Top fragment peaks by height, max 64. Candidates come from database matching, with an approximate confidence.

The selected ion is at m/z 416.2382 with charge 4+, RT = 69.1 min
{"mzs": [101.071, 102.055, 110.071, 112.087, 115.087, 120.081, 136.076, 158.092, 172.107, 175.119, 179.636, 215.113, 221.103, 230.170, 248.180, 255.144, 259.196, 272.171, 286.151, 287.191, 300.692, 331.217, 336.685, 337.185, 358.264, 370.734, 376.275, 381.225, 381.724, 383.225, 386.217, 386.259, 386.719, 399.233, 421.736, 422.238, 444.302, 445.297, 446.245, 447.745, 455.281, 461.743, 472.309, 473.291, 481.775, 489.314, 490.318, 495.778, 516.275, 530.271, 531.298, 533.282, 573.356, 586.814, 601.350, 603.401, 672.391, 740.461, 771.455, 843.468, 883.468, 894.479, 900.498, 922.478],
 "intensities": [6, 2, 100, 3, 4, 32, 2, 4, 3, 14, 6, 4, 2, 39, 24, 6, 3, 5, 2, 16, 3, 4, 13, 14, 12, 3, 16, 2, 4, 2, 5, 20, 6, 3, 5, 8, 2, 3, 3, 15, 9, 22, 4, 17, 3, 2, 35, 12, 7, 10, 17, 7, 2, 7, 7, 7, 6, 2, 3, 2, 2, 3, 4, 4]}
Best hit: [TMT6plex]-GVSQAVEHINK[TMT6plex] with a sodium ion in place of a proton (+21.982 Da); the site is not settled [90%]
Ion assignments: y(1) 376.275 | y(2) 490.318 | y(3) 603.401 | y(4) 740.461 | y(4) 2+ 370.734 | y(5) 2+ 446.245 | y(6) 2+ 495.778 | y(7) 2+ 531.298 | b(1) 287.191 | b(2) 386.259 | b(3) 473.291 | b(4) 601.350 | b(5) 672.391 | b(6) 771.455 | b(7) 922.478 | b(8) 2+ 530.271 | b(9) 2+ 586.814 | y(2)-H2O 472.309 | b(3)-H2O 455.281 | a(1) 259.196 | a(2) 358.264 | a(3) 445.297 | a(4) 573.356 | a(7) 894.479 | immonium Q 101.071 | immonium H 110.071 | intact tag 230.170

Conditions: Sample organism: Mus musculus. Sample details: material: primary lung fibroblasts; tmt channels: control, hypoosmotic, hyperosmotic, low temperature, high temperature (duplicates) mixed in one run. The peptides come from proteins digested with trypsin. Fragment spectra were generated by HCD and measured on Q Exactive.